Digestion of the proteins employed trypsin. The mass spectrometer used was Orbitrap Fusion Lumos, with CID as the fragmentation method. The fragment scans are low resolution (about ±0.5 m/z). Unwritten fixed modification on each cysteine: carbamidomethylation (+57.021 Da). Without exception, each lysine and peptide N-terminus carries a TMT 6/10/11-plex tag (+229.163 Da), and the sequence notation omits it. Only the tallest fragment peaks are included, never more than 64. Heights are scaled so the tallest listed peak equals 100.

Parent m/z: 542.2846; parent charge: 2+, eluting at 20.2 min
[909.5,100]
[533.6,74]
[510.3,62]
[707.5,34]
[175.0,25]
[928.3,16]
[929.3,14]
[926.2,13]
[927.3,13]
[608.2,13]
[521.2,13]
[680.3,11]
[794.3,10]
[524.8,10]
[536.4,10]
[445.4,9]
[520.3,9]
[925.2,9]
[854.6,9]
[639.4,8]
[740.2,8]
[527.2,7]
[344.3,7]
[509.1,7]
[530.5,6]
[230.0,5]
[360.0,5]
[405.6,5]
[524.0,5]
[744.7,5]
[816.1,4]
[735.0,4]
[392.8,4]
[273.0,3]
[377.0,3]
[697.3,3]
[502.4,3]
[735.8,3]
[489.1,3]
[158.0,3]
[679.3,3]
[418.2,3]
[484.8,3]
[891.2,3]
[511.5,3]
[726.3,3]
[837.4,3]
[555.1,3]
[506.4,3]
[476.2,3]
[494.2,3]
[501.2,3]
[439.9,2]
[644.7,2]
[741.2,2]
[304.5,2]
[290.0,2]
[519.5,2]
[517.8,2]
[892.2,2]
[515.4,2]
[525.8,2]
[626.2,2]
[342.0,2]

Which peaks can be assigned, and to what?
{"y1": 175.0, "y2": 290.0, "y3": 377.0, "y4": 476.2, "y5": 639.4, "b1": 344.3, "b2": 445.4, "b3": 608.2, "b4": 707.5, "b5": 794.3, "b6": 909.5, "y1-NH3": 158.0, "y2-NH3": 273.0, "parent-H2O²⁺": 533.6}

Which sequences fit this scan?
NTYVSDR
Confidence: 99%

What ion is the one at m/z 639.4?
Ion y5 is the peak at m/z 639.4: the last 5 residues (YVSDR), charge 1+.

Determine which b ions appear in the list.
b1, b2, b3, b4, b5 and b6.

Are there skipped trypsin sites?
Count: 0.

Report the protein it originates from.
Cell surface A33 antigen (Gpa33, Q9JKA5), residues 46 to 52.